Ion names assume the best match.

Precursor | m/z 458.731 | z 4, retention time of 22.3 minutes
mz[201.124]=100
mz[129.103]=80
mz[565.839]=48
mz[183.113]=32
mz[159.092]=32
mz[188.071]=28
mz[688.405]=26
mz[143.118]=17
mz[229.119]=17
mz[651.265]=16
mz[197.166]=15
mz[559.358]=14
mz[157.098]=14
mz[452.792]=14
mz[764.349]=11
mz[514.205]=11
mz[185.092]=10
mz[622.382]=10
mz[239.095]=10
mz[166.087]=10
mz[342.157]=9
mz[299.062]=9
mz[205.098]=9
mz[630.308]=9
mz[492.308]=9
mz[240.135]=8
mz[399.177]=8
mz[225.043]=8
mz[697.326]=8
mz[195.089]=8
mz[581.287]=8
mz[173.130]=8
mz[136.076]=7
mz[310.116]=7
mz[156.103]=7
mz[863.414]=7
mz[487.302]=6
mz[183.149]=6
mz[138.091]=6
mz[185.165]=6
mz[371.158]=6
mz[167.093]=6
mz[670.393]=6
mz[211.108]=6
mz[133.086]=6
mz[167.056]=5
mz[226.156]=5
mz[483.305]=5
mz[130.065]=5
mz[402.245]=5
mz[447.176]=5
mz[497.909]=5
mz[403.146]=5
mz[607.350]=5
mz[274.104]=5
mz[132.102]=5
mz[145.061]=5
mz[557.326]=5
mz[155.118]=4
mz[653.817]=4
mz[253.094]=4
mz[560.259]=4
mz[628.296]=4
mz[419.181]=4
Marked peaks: y1 +W at 205.098, y2 +H at 342.157, y3 +G at 399.177, y4 +D at 514.205, y5 +H at 651.265, y6 +L at 764.349, y7 +V at 863.414, y11++ at 653.817, y12++ +S at 697.326, b2 +EV at 229.119, b2-H2O at 211.108, a2 at 201.124, internal-SGE at 274.104, internal-HDG at 310.116, internal-PSGE at 371.158, internal-SGEE at 403.146, internal-HDGH at 447.176, internal-PSGEEK at 628.296, imm. W at 159.092
ID: EVLPSGEEKVLHDGHW, probability 99%
Modified residues: none | Elemental formula: C82H122N22O26 | Explained intensity: 34% | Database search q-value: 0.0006 | Taxon: Nitrospira moscoviensis | Observed mass: 1830.895 Da | Residues the ladder does not order: E1-V2, L3-P4, G6-K9

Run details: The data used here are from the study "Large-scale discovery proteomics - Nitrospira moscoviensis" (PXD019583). Source organism: Nitrospira moscoviensis. Experimental condition: strain: M-1; genome: NZ_CP011801.1; material: cells; medium: NOB mineral salts medium with nitrite; setting: membrane bioreactor, steady state; extract: membrane protein fraction (DDM solubilised). For digestion, chymotrypsin was used. Mass spectrometer: Q Exactive.